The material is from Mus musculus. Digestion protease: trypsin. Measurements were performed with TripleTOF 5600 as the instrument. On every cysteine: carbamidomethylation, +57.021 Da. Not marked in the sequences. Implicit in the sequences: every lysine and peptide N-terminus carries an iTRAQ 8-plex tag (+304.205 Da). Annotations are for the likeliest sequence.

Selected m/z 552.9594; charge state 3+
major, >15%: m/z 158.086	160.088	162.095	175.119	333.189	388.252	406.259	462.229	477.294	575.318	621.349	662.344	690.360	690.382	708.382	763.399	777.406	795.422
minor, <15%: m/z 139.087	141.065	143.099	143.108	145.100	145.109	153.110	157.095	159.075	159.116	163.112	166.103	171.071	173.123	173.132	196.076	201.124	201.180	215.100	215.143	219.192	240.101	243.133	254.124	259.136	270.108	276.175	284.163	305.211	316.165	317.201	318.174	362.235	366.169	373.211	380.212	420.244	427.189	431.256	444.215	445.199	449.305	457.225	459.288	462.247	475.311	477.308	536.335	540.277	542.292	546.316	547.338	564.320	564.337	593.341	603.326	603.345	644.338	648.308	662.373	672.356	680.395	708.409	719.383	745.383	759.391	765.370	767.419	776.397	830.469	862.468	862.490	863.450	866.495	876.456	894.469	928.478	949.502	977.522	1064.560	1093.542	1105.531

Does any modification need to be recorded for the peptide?
Negative.

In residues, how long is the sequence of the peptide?
Residues: 14.

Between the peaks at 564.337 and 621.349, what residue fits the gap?
The difference is 57.012, which corresponds to glycine (G), residue mass 57.021.

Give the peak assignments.
763.399  y7
662.344  y6
777.406  b6-H2O
333.189  y3
795.422  b6
575.318  y5
462.229  y4
406.259  b1
477.294  b2
621.349  b4
175.119  y1
690.382  b5-H2O
708.382  b5
564.337  b3
767.419  a6
745.383  y7-H2O
894.469  b7
259.136  y2-NH3
459.288  b2-H2O
305.211  tag ion
316.165  y3-NH3
862.468  y8
949.502  y9
876.456  b7-H2O
445.199  y4-NH3
201.124  internal-VT
536.335  a3
603.345  b4-H2O
977.522  b8-H2O
243.133  internal-LE
1064.560  b9-H2O
444.215  y4-H2O
866.495  a7
449.305  a2
644.338  y6-H2O
141.065  internal-AS-H2O
1093.542  y11
159.075  internal-AS
546.316  b3-H2O

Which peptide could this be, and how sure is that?
1. TASGSSVTSLEGTR - 99%

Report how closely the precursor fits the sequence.
Theory gives m/z 552.9617; the error is then -4.2 ppm.

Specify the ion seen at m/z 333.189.
The peak at m/z 333.189 comes from y3, that is, the last 3 residues (GTR), charge 1+.